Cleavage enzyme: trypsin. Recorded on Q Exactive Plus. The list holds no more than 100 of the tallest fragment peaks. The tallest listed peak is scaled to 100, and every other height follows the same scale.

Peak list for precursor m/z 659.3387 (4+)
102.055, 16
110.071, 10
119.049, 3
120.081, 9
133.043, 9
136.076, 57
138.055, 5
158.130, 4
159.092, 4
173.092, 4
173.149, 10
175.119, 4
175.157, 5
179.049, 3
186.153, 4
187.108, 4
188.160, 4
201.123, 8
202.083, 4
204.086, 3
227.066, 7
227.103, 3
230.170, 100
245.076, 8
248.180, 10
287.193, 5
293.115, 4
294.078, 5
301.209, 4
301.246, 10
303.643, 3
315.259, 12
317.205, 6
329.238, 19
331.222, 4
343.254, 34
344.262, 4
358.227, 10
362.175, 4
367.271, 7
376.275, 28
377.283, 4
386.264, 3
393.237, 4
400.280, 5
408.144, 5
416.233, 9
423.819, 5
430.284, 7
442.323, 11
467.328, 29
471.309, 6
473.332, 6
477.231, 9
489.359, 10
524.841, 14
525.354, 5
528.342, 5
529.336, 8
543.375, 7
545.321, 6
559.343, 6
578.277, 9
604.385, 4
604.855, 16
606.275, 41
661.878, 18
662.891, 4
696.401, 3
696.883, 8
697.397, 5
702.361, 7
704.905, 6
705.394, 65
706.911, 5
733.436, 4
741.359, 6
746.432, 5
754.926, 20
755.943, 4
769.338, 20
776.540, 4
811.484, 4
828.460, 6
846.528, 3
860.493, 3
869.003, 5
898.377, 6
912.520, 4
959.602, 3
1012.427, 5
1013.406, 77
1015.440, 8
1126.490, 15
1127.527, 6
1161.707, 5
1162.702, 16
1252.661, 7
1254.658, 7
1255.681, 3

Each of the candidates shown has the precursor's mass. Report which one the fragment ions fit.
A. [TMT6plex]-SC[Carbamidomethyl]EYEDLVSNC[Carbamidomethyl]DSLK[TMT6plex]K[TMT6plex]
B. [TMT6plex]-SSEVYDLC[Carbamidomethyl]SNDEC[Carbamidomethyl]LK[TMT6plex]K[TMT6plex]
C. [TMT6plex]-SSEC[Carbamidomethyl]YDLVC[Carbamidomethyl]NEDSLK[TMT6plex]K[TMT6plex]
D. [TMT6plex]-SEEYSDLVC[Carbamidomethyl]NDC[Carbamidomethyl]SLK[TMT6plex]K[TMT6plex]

Option A, [TMT6plex]-SC[Carbamidomethyl]EYEDLVSNC[Carbamidomethyl]DSLK[TMT6plex]K[TMT6plex]. b and y ions matched: 15 for A, 4 for B, 7 for C and 7 for D.

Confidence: 0.99
Fragment matches:
ion	m/z
intact tag	230.170
b6	1013.406
y8(2+)	705.394
imm Y	136.076
b3	606.275
y4(2+)	467.328
y1	376.275
b4	769.338
y9(2+)	754.926
y7(2+)	661.878
y6(2+)	604.855
imm E	102.055
b7	1126.490
y5(2+)	524.841
imm C(cam)	133.043
a3	578.277
b2	477.231
internal-SL	201.123
internal-ED	245.076
y8-NH3(2+)	696.883
internal-ED-H2O	227.066
y2(2+)	367.271
b5	898.377
b1	317.205
internal-SN	202.083
internal-VS	187.108
internal-EY	293.115